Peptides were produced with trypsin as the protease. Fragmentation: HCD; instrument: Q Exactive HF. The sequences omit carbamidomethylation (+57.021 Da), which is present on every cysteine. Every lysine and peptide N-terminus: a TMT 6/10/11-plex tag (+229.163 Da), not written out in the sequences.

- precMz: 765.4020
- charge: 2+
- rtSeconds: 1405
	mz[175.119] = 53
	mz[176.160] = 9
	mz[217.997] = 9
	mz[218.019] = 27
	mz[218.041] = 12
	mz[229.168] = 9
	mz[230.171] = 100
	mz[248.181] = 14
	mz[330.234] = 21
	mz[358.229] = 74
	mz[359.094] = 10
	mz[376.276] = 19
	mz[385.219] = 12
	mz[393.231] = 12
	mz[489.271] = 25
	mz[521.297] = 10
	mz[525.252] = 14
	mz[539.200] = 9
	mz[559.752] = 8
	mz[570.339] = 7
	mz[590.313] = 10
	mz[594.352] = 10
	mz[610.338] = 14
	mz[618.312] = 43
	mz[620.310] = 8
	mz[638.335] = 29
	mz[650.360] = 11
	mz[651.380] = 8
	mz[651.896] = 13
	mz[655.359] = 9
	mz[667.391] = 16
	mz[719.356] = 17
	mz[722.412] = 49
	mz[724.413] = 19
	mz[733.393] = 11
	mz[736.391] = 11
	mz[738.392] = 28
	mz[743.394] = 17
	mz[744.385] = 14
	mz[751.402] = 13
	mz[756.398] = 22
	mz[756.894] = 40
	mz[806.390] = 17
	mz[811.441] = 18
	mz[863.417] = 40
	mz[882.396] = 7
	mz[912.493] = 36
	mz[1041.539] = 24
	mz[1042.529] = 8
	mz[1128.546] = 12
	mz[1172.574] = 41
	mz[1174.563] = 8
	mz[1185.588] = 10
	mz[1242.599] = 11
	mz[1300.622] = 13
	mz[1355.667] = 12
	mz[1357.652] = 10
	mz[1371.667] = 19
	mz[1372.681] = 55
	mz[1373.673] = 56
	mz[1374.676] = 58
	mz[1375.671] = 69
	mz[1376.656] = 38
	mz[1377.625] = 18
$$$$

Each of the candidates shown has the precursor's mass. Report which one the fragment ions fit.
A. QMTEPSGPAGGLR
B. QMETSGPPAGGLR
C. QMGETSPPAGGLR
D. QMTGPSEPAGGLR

QMETSGPPAGGLR, labeled B. In terms of matched b and y ions, the counts are 13 for A, 18 for B, 12 for C and 12 for D.

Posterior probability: 99%
Ions assigned:
175.119: y1
570.339: y6
667.391: y7
724.413: y8
811.441: y9
912.493: y10
1041.539: y11
1172.574: y12
358.229: b1
489.271: b2
618.312: b3
719.356: b4
806.390: b5
863.417: b6
1128.546: b9
1185.588: b10
1242.599: b11
1355.667: b12
385.219: y4-NH3
650.360: y7-NH3
330.234: a1
590.313: a3
756.398: precursor-H2O++
756.894: precursor-NH3++
230.171: intact tag